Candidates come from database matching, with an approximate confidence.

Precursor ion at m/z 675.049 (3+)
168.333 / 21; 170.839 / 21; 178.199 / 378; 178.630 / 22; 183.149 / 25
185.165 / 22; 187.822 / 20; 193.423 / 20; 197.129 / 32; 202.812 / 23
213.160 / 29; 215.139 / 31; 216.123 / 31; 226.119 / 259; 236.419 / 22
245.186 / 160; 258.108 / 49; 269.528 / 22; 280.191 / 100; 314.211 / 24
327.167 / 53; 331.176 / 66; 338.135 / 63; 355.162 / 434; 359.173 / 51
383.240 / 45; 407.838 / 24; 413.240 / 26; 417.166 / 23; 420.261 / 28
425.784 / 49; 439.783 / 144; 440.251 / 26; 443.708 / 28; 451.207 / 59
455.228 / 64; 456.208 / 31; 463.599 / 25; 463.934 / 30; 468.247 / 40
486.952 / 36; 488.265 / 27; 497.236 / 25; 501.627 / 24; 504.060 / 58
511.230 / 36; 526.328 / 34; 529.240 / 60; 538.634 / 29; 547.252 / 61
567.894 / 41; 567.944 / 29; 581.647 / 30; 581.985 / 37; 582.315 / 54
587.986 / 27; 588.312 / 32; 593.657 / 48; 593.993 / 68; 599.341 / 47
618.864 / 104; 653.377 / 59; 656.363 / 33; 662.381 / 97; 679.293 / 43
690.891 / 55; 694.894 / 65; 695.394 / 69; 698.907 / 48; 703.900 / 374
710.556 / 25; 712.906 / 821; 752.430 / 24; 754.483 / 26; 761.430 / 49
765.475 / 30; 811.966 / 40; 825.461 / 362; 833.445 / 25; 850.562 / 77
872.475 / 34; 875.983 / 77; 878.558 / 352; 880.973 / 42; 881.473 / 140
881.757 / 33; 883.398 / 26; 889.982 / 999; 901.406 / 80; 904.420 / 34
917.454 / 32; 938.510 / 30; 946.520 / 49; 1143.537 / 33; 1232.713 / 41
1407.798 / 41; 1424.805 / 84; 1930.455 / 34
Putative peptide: LPRKLNGVPGGFSTPQEIL, 0.90
Modifications: none; Chemical formula: C92H151N25O26; Intensity explained: 63%; Cleavages seen: 8 of 18; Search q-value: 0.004; From protein: Uncharacterized protein (PHYPA_011279, A0A2K1K6H3); Species: Physcomitrium patens; Order not shown by the fragments: L1-V8, P9-F12
Peak annotations: a2 (183.149); int(VP) (197.129); int(PQ) (226.119); y2 (245.186); int(QE) (258.108); int(TPQ) (327.167); int(PQE) (355.162); int(PGGF) (359.173); b8²⁺ (439.783); int(TPQE) (456.208); int(PQEI) (468.247); int(PGGFST) (547.252); y5-NH3 (582.315); y5 (599.341); b12²⁺ (618.864); b13-H2O²⁺ (653.377); b13²⁺ (662.381); b14-H2O²⁺ (703.900); b14²⁺ (712.906); b15-H2O²⁺ (752.430); b15²⁺ (761.430); b16²⁺ (825.461); a8 (850.562); b8 (878.558); b17-H2O²⁺ (880.973); b17-NH3²⁺ (881.473); b17²⁺ (889.982); b18²⁺ (946.520); b14 (1424.805)

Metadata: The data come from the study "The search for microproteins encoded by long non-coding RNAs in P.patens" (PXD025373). Origin (species): Physcomitrium patens. Conditions of this sample: material: gametophore; extract: endogenous peptides. No enzymatic digestion preceded the measurement of these peptides. Spectra were recorded on Q Exactive HF using HCD fragmentation.